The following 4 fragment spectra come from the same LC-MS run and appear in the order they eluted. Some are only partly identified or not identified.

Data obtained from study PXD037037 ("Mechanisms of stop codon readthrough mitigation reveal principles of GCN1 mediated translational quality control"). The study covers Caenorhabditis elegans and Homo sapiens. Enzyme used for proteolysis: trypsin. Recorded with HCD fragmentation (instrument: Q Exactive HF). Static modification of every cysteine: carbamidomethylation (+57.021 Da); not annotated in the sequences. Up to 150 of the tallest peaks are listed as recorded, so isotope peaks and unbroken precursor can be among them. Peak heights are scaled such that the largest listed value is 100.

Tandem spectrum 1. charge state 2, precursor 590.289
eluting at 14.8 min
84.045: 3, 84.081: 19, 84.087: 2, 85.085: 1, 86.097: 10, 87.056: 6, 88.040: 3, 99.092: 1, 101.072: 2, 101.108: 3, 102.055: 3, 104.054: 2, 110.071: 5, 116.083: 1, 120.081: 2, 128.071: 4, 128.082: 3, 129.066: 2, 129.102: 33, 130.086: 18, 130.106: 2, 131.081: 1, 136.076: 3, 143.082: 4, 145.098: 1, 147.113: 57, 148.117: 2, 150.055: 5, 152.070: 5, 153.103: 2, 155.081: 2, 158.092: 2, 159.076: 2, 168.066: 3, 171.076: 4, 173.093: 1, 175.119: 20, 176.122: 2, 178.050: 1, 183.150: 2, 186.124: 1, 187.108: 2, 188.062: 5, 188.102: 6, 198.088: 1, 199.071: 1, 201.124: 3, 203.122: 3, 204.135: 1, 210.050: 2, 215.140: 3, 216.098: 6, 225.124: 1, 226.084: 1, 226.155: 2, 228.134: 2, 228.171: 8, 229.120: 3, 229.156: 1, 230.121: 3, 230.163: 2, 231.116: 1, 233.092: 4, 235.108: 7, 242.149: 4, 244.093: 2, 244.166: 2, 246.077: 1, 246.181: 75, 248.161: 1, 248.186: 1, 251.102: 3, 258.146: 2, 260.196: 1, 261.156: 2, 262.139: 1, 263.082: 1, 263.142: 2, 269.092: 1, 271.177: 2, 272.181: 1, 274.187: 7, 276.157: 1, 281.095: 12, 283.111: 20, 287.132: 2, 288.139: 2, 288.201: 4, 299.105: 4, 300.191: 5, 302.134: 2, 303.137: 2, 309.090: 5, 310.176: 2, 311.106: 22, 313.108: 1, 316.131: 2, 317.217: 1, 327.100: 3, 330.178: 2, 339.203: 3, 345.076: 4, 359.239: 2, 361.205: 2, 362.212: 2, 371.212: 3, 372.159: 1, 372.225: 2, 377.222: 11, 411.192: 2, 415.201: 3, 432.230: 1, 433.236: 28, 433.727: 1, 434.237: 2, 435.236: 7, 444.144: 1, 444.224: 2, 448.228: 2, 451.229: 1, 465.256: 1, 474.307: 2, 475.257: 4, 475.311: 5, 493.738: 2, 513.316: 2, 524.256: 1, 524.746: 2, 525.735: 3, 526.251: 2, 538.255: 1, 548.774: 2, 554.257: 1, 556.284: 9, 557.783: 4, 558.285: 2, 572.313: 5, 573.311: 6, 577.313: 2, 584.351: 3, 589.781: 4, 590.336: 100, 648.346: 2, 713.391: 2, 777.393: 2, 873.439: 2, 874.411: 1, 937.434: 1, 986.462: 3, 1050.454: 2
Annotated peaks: no assignments
Putative IDs: none found

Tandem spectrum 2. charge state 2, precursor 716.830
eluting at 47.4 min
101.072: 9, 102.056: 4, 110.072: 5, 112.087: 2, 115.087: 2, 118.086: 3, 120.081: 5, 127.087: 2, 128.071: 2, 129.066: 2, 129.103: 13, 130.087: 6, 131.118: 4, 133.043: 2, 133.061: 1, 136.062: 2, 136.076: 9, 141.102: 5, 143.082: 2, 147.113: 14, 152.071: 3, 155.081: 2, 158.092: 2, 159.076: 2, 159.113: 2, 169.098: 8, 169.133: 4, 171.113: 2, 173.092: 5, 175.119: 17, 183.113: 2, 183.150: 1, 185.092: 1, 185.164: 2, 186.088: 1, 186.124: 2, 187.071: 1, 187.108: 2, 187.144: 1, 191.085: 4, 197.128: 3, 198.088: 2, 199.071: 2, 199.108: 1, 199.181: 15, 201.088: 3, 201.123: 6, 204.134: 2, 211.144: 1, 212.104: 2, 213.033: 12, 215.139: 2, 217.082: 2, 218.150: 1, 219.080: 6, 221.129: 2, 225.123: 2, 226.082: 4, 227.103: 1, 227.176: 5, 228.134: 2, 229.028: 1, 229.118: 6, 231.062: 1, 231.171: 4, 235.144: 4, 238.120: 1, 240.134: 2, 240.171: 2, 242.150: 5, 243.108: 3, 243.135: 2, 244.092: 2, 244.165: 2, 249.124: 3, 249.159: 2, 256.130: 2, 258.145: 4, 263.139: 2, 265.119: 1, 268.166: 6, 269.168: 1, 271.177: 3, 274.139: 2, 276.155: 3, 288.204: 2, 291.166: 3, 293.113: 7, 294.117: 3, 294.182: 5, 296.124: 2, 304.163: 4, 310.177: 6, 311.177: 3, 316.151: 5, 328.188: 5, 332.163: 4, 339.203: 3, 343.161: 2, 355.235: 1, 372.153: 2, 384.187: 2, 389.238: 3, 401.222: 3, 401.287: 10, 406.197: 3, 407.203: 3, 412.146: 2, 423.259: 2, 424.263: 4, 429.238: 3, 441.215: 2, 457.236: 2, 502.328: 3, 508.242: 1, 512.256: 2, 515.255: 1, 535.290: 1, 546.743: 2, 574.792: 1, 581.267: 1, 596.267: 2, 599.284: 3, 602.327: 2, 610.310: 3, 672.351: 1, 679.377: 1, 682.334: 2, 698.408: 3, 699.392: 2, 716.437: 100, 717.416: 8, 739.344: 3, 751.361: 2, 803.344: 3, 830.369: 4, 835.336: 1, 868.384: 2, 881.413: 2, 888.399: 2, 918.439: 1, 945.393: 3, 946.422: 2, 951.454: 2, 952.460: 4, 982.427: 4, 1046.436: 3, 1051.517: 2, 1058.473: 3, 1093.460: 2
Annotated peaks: no assignments
Putative IDs: unassigned

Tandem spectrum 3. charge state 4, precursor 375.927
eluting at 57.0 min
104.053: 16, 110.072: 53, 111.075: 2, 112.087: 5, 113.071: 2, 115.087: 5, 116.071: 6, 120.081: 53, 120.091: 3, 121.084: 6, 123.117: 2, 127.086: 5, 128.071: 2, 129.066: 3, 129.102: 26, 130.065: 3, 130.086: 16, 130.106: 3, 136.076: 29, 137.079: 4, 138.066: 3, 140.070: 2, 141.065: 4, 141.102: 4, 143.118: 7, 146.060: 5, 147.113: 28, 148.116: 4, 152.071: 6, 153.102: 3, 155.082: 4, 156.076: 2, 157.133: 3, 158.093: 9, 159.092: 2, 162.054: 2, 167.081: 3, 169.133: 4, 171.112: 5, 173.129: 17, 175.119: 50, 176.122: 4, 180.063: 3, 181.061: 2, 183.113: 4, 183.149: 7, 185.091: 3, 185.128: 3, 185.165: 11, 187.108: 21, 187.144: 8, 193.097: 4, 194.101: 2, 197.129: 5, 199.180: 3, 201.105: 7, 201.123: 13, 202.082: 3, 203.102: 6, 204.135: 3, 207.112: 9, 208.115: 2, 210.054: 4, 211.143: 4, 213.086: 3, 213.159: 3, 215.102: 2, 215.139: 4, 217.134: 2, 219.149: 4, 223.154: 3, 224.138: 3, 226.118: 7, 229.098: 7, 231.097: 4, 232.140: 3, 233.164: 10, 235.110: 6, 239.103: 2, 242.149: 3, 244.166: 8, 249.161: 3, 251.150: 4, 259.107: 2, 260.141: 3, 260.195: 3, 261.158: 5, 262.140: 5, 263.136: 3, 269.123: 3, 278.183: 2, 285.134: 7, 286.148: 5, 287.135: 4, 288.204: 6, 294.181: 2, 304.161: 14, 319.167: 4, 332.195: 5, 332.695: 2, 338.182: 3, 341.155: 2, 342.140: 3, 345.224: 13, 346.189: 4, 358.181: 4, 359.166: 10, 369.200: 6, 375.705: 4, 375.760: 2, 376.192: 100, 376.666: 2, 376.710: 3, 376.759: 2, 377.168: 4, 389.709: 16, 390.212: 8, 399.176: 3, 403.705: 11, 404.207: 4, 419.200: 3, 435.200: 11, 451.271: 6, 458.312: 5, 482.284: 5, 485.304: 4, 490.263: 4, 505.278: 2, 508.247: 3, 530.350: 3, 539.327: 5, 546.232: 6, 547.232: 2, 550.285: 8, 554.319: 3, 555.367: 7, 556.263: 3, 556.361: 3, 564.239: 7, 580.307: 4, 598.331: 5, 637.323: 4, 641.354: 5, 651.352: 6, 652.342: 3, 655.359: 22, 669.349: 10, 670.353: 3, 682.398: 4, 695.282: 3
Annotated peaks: 175.119 -> y1+ +R, 304.161 -> y2+ +E, 435.200 -> y3+ +M, 564.239 -> y4+ +E, 695.282 -> y5+ +M, 419.200 -> b3+ +DFR, 556.263 -> b4+ +H, 669.349 -> b5+ +L, 403.705 -> b6++ +H, 158.093 -> y1-NH3+, 286.148 -> y2-H2O+, 287.135 -> y2-NH3+, 546.232 -> y4-H2O+, 235.110 -> a2+, 641.354 -> a5+, 554.319 -> FRHL internal, 104.053 -> immonium M, 110.072 -> immonium H, 112.087 -> immonium R-NH3, 120.081 -> immonium F, 111.075 -> immonium H 13C, 121.084 -> immonium F 13C, 176.122 -> y1+ 13C, 404.207 -> b6++ 13C, 547.232 -> y4-H2O+ 13C, 670.353 -> b5+ 13C
Putative IDs:
- DFRHLHMEMER 0.95

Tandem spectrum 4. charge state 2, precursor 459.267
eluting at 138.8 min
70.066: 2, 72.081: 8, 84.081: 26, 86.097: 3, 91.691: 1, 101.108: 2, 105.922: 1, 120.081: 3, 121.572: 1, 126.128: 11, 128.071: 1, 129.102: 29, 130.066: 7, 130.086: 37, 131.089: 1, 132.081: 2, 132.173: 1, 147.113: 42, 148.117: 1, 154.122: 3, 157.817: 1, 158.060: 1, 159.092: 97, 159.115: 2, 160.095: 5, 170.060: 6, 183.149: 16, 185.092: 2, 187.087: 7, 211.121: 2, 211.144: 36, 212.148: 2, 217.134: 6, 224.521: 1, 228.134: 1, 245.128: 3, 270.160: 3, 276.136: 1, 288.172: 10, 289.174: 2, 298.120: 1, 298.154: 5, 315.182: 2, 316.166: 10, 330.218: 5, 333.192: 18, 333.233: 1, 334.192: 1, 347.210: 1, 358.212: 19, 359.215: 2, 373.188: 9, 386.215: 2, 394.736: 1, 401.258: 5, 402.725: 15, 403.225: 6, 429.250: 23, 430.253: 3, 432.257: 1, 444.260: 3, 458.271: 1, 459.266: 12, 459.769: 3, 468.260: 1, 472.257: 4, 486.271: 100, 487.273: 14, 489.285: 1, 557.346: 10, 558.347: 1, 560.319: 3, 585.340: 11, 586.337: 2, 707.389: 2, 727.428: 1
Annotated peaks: no assignments
Putative IDs: no confident match